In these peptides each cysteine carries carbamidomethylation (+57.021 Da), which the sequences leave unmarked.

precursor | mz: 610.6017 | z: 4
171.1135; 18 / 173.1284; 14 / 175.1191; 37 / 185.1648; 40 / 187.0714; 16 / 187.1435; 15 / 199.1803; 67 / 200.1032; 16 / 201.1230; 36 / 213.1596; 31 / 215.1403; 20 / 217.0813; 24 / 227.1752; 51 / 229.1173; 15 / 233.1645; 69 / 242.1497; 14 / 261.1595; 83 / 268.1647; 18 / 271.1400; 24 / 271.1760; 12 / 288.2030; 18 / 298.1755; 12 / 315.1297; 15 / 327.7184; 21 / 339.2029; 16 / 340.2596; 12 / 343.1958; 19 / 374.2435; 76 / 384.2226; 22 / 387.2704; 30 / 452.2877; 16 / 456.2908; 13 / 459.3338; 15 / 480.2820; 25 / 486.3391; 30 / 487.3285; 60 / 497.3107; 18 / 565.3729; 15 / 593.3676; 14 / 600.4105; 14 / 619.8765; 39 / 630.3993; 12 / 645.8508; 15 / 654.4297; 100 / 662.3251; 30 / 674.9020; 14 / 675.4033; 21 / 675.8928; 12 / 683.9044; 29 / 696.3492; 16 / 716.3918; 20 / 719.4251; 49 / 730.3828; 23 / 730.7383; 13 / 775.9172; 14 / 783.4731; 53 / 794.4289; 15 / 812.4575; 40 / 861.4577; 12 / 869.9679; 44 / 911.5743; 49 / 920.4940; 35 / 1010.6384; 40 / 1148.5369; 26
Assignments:
m/z 175.1191: y1
m/z 288.2030: y2
m/z 387.2704: y3
m/z 486.3391: y4
m/z 654.4297: y6
m/z 327.7184: y6²⁺
m/z 783.4731: y7
m/z 911.5743: y8
m/z 456.2908: y8²⁺
m/z 1010.6384: y9
m/z 619.8765: y11²⁺
m/z 683.9044: y12²⁺
m/z 719.4251: y13²⁺
m/z 812.4575: y15²⁺
m/z 869.9679: y16²⁺
m/z 920.4940: y17²⁺
m/z 261.1595: b2
m/z 374.2435: b3
m/z 487.3285: b4
m/z 600.4105: b5
m/z 271.1760: y2-NH3
m/z 497.3107: y9-NH3²⁺
m/z 674.9020: y12-H2O²⁺
m/z 861.4577: y16-NH3²⁺
m/z 233.1645: a2
m/z 459.3338: a4
m/z 171.1135: AV internal
m/z 185.1648: IV-CO internal
m/z 187.0714: GE internal
m/z 187.1435: IT-CO internal
m/z 199.1803: LI-CO internal
m/z 200.1032: AQ internal
m/z 201.1230: DI-CO internal
m/z 213.1596: IV internal
m/z 215.1403: IT internal
m/z 217.0813: TD internal
m/z 227.1752: LI internal
m/z 229.1173: DI internal
m/z 268.1647: PAV internal
m/z 315.1297: AQD internal
m/z 340.2596: LIL internal
m/z 675.4033: y12-H2O²⁺ iso1
Best hit: FLILITDGEAQDIVKEPAVVLR
How sure: confident, 99%
PTMs: none; Molecular formula: C112H187N27O33; Calculated mass: 2438.3785 Da; Bonds covered: 17 of 21; Precursor neutral mass: 2438.378 Da

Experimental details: Organism of origin: Homo sapiens. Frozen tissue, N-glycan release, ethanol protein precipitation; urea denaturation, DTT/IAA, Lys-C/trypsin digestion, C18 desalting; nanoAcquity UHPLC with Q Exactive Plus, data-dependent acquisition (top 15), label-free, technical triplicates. The sample: material: lung tissue; clinical group: lung adenocarcinoma tumor; method: nanoLC-MS/MS, Q Exactive Plus, data-dependent, label-free. Proteolysis was carried out with trypsin. Note that fragmentation was by HCD.